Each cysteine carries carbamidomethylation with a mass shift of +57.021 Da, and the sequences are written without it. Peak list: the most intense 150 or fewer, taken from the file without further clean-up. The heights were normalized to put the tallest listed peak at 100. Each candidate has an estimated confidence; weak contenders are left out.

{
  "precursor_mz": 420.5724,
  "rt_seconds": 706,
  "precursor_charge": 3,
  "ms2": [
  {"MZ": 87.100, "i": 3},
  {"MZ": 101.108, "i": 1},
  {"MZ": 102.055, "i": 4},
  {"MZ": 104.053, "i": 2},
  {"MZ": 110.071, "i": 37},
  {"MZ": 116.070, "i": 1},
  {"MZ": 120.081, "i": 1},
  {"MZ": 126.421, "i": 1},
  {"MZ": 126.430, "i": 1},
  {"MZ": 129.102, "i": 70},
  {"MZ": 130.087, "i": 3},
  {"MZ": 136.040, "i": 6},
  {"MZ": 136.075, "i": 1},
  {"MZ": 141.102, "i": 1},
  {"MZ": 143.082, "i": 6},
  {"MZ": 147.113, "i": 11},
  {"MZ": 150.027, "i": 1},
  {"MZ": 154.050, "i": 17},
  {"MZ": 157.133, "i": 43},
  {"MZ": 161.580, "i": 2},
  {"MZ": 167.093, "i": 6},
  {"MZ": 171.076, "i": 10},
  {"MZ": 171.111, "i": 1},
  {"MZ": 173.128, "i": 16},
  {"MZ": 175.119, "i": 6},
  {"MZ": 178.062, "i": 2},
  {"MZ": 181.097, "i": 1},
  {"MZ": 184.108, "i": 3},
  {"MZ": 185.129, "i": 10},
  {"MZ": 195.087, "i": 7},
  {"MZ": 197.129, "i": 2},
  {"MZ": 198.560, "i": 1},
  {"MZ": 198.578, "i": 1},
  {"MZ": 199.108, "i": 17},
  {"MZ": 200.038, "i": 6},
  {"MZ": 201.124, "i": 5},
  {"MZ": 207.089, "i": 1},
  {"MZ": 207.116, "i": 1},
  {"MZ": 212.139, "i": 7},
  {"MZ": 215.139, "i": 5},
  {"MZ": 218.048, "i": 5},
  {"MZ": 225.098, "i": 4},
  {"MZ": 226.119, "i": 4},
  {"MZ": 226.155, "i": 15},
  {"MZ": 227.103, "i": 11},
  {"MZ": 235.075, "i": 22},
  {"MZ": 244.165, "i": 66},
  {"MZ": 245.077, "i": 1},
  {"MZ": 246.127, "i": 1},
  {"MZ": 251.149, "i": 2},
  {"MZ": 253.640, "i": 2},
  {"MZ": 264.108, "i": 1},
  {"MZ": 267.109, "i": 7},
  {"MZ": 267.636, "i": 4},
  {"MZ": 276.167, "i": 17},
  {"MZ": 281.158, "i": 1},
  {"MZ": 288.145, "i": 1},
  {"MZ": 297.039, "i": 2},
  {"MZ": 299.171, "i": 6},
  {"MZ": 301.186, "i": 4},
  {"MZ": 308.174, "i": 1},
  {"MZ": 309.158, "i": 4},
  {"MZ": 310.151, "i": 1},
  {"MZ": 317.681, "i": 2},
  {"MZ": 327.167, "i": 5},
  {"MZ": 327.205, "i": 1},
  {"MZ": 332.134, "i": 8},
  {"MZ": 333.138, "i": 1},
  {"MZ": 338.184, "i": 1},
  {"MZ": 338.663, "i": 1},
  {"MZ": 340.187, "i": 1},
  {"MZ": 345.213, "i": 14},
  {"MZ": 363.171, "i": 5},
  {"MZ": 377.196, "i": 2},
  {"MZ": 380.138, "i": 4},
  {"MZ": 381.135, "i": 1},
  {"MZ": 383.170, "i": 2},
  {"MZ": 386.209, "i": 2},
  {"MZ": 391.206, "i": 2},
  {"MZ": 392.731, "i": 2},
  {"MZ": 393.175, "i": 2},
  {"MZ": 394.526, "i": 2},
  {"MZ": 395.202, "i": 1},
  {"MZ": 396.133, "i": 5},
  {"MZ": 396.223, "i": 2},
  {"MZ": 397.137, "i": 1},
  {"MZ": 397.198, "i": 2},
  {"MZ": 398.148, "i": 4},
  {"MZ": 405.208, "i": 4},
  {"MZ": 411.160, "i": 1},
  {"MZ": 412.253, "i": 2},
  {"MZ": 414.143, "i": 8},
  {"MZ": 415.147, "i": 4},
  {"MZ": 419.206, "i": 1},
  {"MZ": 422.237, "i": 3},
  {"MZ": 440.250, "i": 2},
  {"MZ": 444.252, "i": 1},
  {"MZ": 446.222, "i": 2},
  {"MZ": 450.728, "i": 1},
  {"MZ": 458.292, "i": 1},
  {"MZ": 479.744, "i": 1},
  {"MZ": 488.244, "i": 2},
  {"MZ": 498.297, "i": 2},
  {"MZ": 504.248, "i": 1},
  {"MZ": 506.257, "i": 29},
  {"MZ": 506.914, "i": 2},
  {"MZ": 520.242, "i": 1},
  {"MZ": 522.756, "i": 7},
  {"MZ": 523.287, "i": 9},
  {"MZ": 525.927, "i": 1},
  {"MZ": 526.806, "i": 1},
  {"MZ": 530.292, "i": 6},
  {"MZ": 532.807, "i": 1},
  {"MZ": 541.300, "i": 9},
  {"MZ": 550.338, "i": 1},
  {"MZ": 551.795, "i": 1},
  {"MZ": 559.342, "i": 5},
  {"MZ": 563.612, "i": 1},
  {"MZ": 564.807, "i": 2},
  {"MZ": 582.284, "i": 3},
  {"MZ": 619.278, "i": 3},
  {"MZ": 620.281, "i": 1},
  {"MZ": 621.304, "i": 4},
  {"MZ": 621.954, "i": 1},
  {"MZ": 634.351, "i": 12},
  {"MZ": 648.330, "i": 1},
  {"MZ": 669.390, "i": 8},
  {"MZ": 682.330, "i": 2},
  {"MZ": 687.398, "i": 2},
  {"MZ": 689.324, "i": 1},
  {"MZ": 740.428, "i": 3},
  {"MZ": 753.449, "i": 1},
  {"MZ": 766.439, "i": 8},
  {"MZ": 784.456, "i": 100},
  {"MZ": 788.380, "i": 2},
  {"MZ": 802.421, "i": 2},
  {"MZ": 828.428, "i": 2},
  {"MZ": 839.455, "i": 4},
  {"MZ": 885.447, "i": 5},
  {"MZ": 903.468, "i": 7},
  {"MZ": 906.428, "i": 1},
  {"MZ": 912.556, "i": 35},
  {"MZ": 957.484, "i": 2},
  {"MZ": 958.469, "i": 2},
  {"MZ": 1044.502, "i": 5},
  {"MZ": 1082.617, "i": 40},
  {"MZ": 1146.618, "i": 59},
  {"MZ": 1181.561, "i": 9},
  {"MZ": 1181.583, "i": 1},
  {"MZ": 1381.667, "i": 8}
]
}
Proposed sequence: ISM(+15.99)KPQTITPK
Certainty: 0.99
PTMs: oxidation on M3 | Molecular formula: C55H98N14O17S | Monoisotopic mass: 1258.6955 Da | Error: -0.1 ppm | Bonds covered: 10 of 10 | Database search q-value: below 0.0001 | From protein: ABC transporter domain-containing protein (SMACR_02792, A0A8S8ZVH1) | Measured neutral mass: 1258.695 Da
What each peak is:
147.113  y1
244.165  y2
345.213  y3
458.292  y4
559.342  y5
687.398  y6
784.456  y7
392.731  y7²⁺
912.556  y8
530.292  y9²⁺
1146.618  y10
201.124  b2
802.421  b7
129.102  y1-H2O
130.087  y1-NH3
226.155  y2-H2O
327.205  y3-H2O
669.390  y6-H2O
766.439  y7-H2O
498.297  y9-CH4SO²⁺
1082.617  y10-CH4SO
564.807  y10-H2O²⁺
412.253  b4-CH4SO
173.128  a2
309.158  internal PQT-H2O
327.167  internal PQT
363.171  internal SM(+15.99)K
440.250  internal PQTI
541.300  internal PQTIT
101.108  Imm-K
104.053  Imm-M

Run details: Sample: Sordaria macrospora. Conditions of this sample: strain: R19027 (wild type); genotype: wild type; genome: PRJNA391581; material: mycelium; time: 7 days; medium: BMM liquid medium; method: trypsin digestion, pH 8. The digest was prepared with trypsin.